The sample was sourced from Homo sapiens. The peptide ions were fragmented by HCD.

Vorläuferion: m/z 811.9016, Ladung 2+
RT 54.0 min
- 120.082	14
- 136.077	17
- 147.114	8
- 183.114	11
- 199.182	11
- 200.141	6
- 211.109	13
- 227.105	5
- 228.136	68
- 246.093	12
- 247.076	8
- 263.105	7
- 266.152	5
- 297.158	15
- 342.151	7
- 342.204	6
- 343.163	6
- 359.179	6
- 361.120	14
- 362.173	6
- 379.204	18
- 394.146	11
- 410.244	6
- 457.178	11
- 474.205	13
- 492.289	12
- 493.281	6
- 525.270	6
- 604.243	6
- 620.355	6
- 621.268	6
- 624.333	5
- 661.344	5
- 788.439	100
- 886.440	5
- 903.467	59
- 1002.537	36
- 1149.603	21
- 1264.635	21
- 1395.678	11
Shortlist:
  LNMDFVDPAQITMK, probability 99%
Elemental formula: C71H115N17O22S2 | Theoretical neutral mass: 1621.7844 Da | Precursor error: +2.6 ppm | Explained intensity: 85% | Bond coverage: 10 of 13 | Protein: Ribonucleoside-diphosphate reductase large subunit (RRM1, P23921) | Location: 29-42 | Protein's organism: Homo sapiens | Residues the ladder does not order: L1-N2, P8-A9, T12-M13
Ion assignments: y7 = 788.439 | b2 = 228.136 | y8 = 903.467 | y9 = 1002.537 | y11 = 1264.635 | y10 = 1149.603 | y3 = 379.204 | int(PAQ) = 297.158 | imm F = 120.082 | int(NMD) = 361.120 | b2-NH3 = 211.109 | b4 = 474.205 | y4 = 492.289 | int(NM) = 246.093 | y12 = 1395.678 | b4-NH3 = 457.178 | int(MDF) = 394.146 | int(MD) = 247.076 | y1 = 147.114 | b3-NH3 = 342.151 | int(DF) = 263.105 | a2 = 200.141 | b3 = 359.179 | int(PAQI) = 410.244 | y3-NH3 = 362.173 | b5-NH3 = 604.243 | y5 = 620.355 | y8-NH3 = 886.440